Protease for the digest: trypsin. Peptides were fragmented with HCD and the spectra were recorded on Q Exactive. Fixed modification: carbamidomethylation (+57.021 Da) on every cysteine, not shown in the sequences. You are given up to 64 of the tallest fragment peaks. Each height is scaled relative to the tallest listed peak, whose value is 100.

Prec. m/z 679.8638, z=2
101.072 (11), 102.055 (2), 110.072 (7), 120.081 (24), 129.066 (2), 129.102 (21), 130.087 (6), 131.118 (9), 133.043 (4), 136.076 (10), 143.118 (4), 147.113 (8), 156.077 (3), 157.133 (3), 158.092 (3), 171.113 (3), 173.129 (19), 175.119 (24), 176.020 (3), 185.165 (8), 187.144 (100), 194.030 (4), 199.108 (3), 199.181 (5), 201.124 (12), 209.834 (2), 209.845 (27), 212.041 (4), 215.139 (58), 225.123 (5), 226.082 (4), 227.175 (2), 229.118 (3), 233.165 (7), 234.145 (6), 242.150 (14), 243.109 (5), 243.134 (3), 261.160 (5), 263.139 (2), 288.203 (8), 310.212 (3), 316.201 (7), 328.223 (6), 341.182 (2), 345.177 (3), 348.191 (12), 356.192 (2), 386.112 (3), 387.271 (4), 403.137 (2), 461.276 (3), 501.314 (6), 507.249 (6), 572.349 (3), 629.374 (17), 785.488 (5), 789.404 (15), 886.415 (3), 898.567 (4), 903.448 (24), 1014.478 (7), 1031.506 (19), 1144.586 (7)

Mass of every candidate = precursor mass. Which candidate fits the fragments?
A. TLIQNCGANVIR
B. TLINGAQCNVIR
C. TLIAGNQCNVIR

A (TLIQNCGANVIR). Matched b and y ions by option: 12 for A, 9 for B and 10 for C.

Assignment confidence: firm
Assignments: 101.072 -> immonium Q; 129.066 -> int GA; 133.043 -> immonium C(cam); 158.092 -> y1-17; 175.119 -> y1; 187.144 -> a2; 199.181 -> int LI-28; 215.139 -> b2; 227.175 -> int LI; 242.150 -> int IQ; 243.109 -> int QN; 288.203 -> y2; 310.212 -> b3-18; 328.223 -> b3; 356.192 -> int IQN; 387.271 -> y3; 403.137 -> int QNC; 501.314 -> y4; 572.349 -> y5; 629.374 -> y6; 789.404 -> y7; 886.415 -> y8-17; 903.448 -> y8; 1014.478 -> y9-17; 1031.506 -> y9; 1144.586 -> y10